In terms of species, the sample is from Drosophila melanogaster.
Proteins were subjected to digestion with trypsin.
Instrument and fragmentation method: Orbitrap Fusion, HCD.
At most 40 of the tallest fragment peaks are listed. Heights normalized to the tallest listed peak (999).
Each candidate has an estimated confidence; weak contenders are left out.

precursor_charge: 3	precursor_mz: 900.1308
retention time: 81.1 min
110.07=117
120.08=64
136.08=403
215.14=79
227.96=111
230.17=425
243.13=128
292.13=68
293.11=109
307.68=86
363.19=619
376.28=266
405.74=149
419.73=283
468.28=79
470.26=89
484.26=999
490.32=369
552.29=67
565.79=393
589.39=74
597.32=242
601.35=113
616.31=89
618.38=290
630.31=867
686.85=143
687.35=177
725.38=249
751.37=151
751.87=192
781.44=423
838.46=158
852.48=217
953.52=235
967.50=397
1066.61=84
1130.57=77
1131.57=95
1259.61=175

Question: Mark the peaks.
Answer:
| m/z | ion |
|---|---|
| 110.07 | imm H |
| 136.08 | imm Y |
| 215.14 | LT internal |
| 230.17 | tag ion |
| 243.13 | LE internal |
| 292.13 | YQ internal |
| 293.11 | EY internal |
| 363.19 | b4++ |
| 376.28 | y1 |
| 419.73 | b5++ |
| 468.28 | b2 |
| 484.26 | b6++ |
| 490.32 | y2 |
| 565.79 | b7++ |
| 597.32 | b3 |
| 601.35 | y3-NH3 |
| 618.38 | y3 |
| 630.31 | b8++ |
| 686.85 | b9++ |
| 687.35 | b9++ isotope |
| 725.38 | b4 |
| 751.37 | b10++ |
| 751.87 | b10++ isotope |
| 781.44 | y4 |
| 838.46 | b5 |
| 852.48 | y5 |
| 953.52 | y6 |
| 967.50 | b6 |
| 1066.61 | y7 |
| 1130.57 | b7 |
| 1131.57 | b7 isotope |
| 1259.61 | b8 |

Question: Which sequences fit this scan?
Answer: [TMT6plex]-THEQLEYELEMLTAYQNK[TMT6plex]
Probability correct: 0.99
Not ruled out: nothing close

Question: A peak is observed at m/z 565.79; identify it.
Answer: m/z 565.79 is labelled b7++, which refers to the first 7 residues (THEQLEY), charge 2+.

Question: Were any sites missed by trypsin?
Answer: Missed sites: 0.